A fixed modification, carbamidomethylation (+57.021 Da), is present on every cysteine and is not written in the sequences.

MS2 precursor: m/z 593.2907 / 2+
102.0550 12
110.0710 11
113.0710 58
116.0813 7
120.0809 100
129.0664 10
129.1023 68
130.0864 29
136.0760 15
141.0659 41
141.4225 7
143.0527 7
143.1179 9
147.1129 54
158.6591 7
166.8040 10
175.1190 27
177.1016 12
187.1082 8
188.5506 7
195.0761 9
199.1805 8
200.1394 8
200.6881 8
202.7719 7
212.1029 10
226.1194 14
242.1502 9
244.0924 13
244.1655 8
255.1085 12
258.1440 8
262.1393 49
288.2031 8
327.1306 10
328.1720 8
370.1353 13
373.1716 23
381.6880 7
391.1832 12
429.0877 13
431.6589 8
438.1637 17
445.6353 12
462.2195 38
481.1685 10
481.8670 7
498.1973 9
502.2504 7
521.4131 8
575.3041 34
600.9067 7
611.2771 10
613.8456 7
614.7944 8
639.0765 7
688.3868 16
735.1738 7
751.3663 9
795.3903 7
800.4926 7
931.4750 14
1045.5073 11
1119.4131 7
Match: [+43.0058]-PNDQILAEDK
Probability correct: 99%
Modifications: carbamylation on the N-terminus | Calculated monoisotopic mass: 1184.5673 Da | Error: -0.4 ppm | Share of listed intensity explained: 52% | Bonds covered: 9 of 9 | Protein's organism: Homo sapiens
Labelled peaks: 147.1129 y1, 262.1393 y2, 391.1832 y3, 462.2195 y4, 575.3041 y5, 688.3868 y6, 931.4750 y8, 1045.5073 y9, 141.0659 b1, 255.1085 b2, 370.1353 b3, 498.1973 b4, 611.2771 b5, 129.1023 y1-H2O, 130.0864 y1-NH3, 373.1716 y3-H2O, 481.1685 b4-NH3, 113.0710 a1, 242.1502 int QI, 244.0924 int DQ, 102.0550 imm E

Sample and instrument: Sample organism: Homo sapiens. Sample details: clinical group: histologically normal; time: adult; material: adrenal gland; extract: basic reversed-phase peptide fractionation; method: basic reversed-phase fractionation, LTQ Orbitrap Velos; fraction: 27. Proteins were subjected to digestion with trypsin. Precursor fragmentation: HCD.